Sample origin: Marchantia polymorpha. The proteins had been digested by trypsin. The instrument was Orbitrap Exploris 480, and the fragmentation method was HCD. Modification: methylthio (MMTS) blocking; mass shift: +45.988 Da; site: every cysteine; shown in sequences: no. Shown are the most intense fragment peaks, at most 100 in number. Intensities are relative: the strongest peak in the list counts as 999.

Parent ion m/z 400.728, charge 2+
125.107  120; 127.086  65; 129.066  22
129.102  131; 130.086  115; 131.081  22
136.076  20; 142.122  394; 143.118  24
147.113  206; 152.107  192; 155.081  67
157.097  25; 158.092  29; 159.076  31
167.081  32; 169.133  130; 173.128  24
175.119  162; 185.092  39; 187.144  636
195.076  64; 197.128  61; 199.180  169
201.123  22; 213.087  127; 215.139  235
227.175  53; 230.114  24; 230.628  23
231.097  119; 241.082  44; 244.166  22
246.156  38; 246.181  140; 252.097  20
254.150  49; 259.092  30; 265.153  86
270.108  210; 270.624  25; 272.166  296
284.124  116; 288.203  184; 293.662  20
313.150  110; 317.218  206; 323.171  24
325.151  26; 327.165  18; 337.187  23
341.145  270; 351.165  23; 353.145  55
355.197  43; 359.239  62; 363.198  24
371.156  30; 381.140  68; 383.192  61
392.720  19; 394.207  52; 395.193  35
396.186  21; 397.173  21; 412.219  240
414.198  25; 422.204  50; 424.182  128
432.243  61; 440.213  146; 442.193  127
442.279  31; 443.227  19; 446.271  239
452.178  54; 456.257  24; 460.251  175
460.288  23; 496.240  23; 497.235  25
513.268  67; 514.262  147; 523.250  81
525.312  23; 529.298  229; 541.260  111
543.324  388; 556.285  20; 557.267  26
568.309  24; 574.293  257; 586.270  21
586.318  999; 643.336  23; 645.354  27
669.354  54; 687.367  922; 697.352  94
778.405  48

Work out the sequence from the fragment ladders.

A precursor at m/z 400.728 with charge 2+ means a neutral mass of 799.441 Da.

Reading the y ions from the C-terminus, with water plus a proton (19.018) as the start:
y1 147.113: +128.095 = K
y2 246.181: +99.068 = V
y3 317.218: +71.037 = A
y4 432.243: +115.025 = D
y5 529.298: +97.055 = P
y6 586.318: +57.020 = G
y7 687.367: +101.049 = T
Intact peptide (MH+) less the final y ion: 113.08 = L/I

The matched sequence, LTGPDAVK, has a theoretical mass of 799.444 Da. The ladders do not distinguish L from I.

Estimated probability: 99%
Peaks accounted for: 127.086 int. GP-CO | 129.102 y1-H2O | 130.086 y1-NH3 | 131.081 int. TG-CO | 147.113 y1 | 155.081 int. GP | 159.076 int. TG | 185.092 int. PD-CO | 187.144 a2 | 197.128 b2-H2O | 213.087 int. PD | 215.139 b2 | 244.166 a3 | 246.181 y2 | 254.150 b3-H2O | 265.153 y5²⁺ | 270.108 int. GPD | 284.124 int. PDA | 293.662 y6²⁺ | 317.218 y3 | 341.145 int. GPDA | 371.156 int. TGPD | 383.192 int. PDAV | 432.243 y4 | 529.298 y5 | 568.309 y6-H2O | 586.318 y6 | 669.354 y7-H2O | 687.367 y7